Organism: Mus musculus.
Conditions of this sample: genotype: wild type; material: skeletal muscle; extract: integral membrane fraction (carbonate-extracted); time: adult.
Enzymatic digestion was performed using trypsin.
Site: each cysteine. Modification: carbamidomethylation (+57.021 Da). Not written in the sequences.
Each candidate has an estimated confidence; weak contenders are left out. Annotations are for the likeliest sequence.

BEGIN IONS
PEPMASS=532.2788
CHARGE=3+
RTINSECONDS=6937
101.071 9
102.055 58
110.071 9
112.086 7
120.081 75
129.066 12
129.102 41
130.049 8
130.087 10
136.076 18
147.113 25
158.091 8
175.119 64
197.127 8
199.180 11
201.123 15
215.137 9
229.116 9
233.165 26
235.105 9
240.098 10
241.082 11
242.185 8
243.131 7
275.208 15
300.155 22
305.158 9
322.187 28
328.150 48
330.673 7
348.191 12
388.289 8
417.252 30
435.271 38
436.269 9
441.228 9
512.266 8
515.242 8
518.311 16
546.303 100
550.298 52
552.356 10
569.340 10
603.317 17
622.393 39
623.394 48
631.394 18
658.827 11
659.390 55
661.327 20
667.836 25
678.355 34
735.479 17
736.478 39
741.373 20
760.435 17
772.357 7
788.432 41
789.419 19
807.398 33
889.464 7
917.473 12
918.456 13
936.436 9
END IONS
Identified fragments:
  175.119 y1
  322.187 y2
  435.271 y3
  550.298 y4
  678.355 y5
  807.398 y6
  936.436 y7
  546.303 b4
  659.390 b5
  788.432 b6
  917.473 b7
  158.091 y1-17
  305.158 y2-17
  661.327 y5-17
  330.673 y5-18(2+)
  518.311 a4
  631.394 a5
  760.435 a6
  201.123 internal-DL-28
  215.137 internal-EL-28
  229.116 internal-DL
  243.131 internal-EL
  101.071 imm Q
  102.055 imm E
  112.086 imm R-17
  120.081 imm F
Peptide call: RLFELEEQDLFR
Confidence: very strong
Modified residues: none
Chemical formula: C72H111N19O22
Error: -0.3 ppm
Explained intensity: 53%
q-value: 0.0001
Species: Mus musculus